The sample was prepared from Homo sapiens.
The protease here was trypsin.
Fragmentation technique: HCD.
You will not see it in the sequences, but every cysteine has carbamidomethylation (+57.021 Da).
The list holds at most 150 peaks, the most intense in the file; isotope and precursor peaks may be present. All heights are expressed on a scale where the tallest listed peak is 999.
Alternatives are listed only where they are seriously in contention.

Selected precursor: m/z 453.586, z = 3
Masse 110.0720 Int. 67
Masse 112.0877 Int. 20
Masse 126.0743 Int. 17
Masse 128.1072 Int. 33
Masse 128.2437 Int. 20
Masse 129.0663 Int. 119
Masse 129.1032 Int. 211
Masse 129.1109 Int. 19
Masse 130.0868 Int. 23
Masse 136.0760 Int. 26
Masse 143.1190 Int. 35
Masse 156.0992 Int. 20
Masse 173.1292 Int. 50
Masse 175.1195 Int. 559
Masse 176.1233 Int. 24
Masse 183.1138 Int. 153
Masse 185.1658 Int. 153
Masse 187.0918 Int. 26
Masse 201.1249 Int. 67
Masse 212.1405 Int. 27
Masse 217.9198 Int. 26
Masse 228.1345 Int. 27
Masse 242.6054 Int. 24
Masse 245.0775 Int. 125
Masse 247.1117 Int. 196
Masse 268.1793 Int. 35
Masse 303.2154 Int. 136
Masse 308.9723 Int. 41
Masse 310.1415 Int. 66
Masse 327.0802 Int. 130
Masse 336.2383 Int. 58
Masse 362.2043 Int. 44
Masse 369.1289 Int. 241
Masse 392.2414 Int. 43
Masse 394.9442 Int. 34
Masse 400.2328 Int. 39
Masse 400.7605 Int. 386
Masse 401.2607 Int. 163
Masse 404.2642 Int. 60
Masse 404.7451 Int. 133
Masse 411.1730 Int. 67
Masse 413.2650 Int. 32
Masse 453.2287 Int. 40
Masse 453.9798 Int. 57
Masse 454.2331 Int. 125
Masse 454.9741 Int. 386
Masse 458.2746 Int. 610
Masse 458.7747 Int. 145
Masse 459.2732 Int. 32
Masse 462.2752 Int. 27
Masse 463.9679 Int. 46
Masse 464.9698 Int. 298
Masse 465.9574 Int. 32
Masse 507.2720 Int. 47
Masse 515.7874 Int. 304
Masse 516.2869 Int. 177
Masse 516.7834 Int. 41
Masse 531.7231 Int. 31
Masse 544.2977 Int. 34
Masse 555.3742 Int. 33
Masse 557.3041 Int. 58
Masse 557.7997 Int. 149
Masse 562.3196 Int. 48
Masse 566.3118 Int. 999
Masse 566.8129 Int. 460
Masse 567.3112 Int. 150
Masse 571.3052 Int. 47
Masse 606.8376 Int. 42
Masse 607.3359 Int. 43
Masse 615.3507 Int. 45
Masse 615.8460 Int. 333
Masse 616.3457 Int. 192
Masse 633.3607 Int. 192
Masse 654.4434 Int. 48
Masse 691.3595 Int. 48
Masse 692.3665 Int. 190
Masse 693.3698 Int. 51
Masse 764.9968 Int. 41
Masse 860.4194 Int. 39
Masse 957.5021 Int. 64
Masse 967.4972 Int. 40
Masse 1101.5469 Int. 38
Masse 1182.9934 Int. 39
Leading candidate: GAVTDDEVIRKR - 99%
Modifications: none | Molecular formula: C56H99N19O20 | Calculated monoisotopic mass: 1357.7314 Da | Intensity explained: 59% | Bond coverage: 8 of 11 | Protein match: THO complex subunit 7 (THOC7, Q6I9Y2) | Residues: 2-13 | Taxon: Homo sapiens | Neutral mass: 1357.736 Da | Stretches of unproven order: G1-A2, V8-R10
Peak assignments: 112.0877 (immonium R-NH3); 129.0663 (b2+); 173.1292 (internal VT-CO); 175.1195 (y1+); 176.1233 (y1+ iso1); 183.1138 (internal VT-H2O); 201.1249 (internal VT); 228.1345 (b3+); 245.0775 (internal DE); 303.2154 (y2+); 336.2383 (y5++); 400.7605 (y6++); 401.2607 (y6++ iso1); 458.2746 (y7++); 458.7747 (y7++ iso1); 459.2732 (y7++ iso2); 507.2720 (y8-NH3++); 515.7874 (y8++); 516.2869 (y8++ iso1); 555.3742 (y4-NH3+); 557.3041 (y9-H2O++); 557.7997 (y9-NH3++); 566.3118 (y9++); 566.8129 (y9++ iso1); 567.3112 (y9++ iso2); 606.8376 (y10-H2O++); 607.3359 (y10-NH3++); 615.8460 (y10++); 616.3457 (y10++ iso1); 654.4434 (y5-NH3+)